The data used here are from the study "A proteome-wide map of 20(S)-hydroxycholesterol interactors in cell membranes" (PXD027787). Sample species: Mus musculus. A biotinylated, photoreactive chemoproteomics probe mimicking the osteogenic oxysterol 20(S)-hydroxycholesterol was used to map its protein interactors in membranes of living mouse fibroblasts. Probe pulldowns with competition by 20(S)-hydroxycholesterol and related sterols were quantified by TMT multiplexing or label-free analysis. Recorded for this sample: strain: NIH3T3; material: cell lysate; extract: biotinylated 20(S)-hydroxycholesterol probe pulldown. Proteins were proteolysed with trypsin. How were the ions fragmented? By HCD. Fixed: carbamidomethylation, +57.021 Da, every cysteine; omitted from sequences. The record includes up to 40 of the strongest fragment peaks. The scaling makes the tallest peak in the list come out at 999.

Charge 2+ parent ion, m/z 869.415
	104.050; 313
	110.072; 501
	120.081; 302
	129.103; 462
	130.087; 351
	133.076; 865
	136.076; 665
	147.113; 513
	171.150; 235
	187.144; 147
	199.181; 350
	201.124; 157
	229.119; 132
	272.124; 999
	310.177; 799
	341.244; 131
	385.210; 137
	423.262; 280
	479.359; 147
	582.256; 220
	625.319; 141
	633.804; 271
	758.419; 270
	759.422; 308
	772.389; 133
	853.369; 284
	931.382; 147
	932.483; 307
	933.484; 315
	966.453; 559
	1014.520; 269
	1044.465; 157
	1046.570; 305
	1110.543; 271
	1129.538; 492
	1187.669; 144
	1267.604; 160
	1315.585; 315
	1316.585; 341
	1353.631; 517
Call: [Carbamyl]-DLISHDELFSDIYK [0.80]
Ions assigned: 110.072 imm(H); 120.081 imm(F); 129.103 y(1)-H2O; 130.087 y(1)-NH3; 136.076 imm(Y); 147.113 y(1); 201.124 internal IS; 229.119 internal DI; 272.124 b(2); 310.177 y(2); 385.210 b(3); 423.262 y(3); 625.319 y(5); 633.804 y(10)^2+; 772.389 y(6); 853.369 b(7); 966.453 b(8); 1014.520 y(8); 1129.538 y(9); 1315.585 b(11); 1316.585 b(11) 13C; 1353.631 y(11)